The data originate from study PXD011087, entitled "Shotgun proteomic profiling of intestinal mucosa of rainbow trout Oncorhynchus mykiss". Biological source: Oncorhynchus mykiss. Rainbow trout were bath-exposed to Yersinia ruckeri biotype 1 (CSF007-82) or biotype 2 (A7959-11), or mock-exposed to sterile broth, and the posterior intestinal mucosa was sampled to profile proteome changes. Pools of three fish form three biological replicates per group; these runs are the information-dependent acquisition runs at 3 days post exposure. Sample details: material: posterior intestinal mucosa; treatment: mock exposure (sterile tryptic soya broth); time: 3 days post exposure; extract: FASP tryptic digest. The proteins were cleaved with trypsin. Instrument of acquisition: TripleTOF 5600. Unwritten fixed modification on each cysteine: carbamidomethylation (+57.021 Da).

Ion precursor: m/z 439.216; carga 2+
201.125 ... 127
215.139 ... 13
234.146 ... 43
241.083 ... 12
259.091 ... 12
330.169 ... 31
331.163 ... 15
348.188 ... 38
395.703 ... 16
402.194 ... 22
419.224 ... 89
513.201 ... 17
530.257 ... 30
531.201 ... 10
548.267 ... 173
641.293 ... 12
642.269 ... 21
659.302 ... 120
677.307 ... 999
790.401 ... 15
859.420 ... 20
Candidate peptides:
- SLEEANSK: high, 99%
Share of listed intensity explained: 95% | Residues whose order the peaks leave open: S7-K8
Assignments: 201.125 = b2 | 234.146 = y2 | 241.083 = int EE-H2O | 259.091 = int EE | 330.169 = b3 | 331.163 = y3-NH3 | 348.188 = y3 | 395.703 = y7++ | 402.194 = y4-NH3 | 419.224 = y4 | 530.257 = y5-H2O | 548.267 = y5 | 659.302 = y6-H2O | 677.307 = y6 | 790.401 = y7